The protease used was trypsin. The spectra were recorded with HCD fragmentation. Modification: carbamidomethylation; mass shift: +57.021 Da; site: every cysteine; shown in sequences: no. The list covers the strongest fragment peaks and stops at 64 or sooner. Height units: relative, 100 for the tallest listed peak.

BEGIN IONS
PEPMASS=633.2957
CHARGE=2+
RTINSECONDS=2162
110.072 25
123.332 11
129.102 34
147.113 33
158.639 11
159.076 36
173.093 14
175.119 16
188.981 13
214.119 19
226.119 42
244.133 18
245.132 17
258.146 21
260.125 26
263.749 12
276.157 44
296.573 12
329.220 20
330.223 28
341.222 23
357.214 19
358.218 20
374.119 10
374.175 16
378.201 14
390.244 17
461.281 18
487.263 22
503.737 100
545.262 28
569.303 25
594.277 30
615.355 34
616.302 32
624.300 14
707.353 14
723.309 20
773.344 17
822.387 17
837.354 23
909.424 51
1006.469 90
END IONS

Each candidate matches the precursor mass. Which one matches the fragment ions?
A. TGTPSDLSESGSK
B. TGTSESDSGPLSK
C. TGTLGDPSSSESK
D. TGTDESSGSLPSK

The answer is A. A count of matched b and y ions gives 10 for A, 5 for B, 6 for C and 5 for D.

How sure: very strong, 99%
Peak assignments:
mz,ion
129.102,y1-H2O
147.113,y1
159.076,b2
260.125,b3
378.201,y4
503.737,y10^2
545.262,y11-H2O^2
594.277,y6
624.300,prec-H2O^2
707.353,y7
822.387,y8
909.424,y9
1006.469,y10